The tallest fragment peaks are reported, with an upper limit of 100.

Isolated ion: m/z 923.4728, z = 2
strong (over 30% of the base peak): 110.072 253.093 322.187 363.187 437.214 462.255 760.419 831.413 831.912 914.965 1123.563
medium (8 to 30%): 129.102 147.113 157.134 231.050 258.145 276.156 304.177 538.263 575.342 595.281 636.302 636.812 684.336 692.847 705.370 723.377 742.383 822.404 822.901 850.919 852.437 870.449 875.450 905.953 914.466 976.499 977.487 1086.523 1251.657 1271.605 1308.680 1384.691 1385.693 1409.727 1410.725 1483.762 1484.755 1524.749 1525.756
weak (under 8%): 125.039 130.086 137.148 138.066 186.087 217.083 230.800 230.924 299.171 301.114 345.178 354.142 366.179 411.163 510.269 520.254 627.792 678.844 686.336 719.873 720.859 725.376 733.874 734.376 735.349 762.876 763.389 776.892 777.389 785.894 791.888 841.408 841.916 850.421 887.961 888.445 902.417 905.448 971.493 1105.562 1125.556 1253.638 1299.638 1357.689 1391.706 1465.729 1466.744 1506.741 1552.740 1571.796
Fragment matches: 147.113 y1 +K, 276.156 y2 +Q(deam), 363.187 y3 +S, 462.255 y4 +V, 575.342 y5 +L, 760.419 y7 +GQ, 875.450 y8 +D, 976.499 y9 +T, 1123.563 y10 +F, 1251.657 y11 +K, 1308.680 y12 +G, 1409.727 y13 +T, 705.370 y13^2, 1524.749 y14 +D, 762.876 y14^2, 831.413 y15^2 +H, 887.961 y16^2 +L, 322.187 b3 +ALH, 437.214 b4 +D, 538.263 b5 +T, 595.281 b6 +G, 723.377 b7 +K, 870.449 b8 +F, 971.493 b9 +T, 1086.523 b10 +D, 1271.605 b12 +GQ, 636.302 b12^2, 1384.691 b13 +L, 692.847 b13^2, 1483.762 b14 +V, 742.383 b14^2, 785.894 b15^2 +S, 850.421 b16^2 +Q(deam), 129.102 y1-H2O, 130.086 y1-NH3, 258.145 y2-H2O, 345.178 y3-H2O, 1105.562 y10-H2O, 1391.706 y13-H2O, 1506.741 y14-H2O, 822.404 y15-H2O^2, 822.901 y15-NH3^2, 304.177 b3-H2O, 520.254 b5-H2O, 852.437 b8-H2O, 627.792 b12-NH3^2, 684.336 b13-NH3^2, 1465.729 b14-H2O, 1466.744 b14-NH3, 733.874 b14-NH3^2, 776.892 b15-H2O^2, 777.389 b15-NH3^2, 841.408 b16-H2O^2, 841.916 b16-NH3^2, 157.134 a2, 510.269 a5, 914.466 prec-H2O^2, 914.965 prec-NH3^2, 186.087 int(GQ), 217.083 int(DT), 253.093 int(HD), 299.171 int(GQL), 301.114 int(DGQ), 354.142 int(HDT), 366.179 int(LHD), 411.163 int(HDTG), 110.072 imm. H, 734.376 b14-NH3^2 iso1, 831.912 y15^2 iso1, 1385.693 b13 iso1, 1410.725 y13 iso1, 1484.755 b14 iso1, 1525.756 y14 iso1
First choice: ALHDTGKFTDGQLVSQ(deam)K
How sure: 99%
Lower-ranked matches: none
PTMs: deamidation on Q16
Formula: C80H128N22O28
Source protein: Egl nine homolog 1 (EGLN1, Q9GZT9)
Location: 228-244
Species: Homo sapiens

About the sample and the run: The sample was prepared from Homo sapiens. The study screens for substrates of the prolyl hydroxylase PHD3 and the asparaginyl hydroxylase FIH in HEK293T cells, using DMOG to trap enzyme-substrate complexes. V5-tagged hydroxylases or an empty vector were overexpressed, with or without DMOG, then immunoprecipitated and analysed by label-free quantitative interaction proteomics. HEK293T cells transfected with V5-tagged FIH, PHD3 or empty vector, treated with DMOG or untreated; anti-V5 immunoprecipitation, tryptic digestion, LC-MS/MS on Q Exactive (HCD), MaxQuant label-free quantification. Sample conditions: strain: HEK293T; medium: DMEM with 10% fetal calf serum and 2 mM glutamine; method: Q Exactive, HCD, label-free. Protein cleavage by trypsin. MS/MS fragmentation: HCD.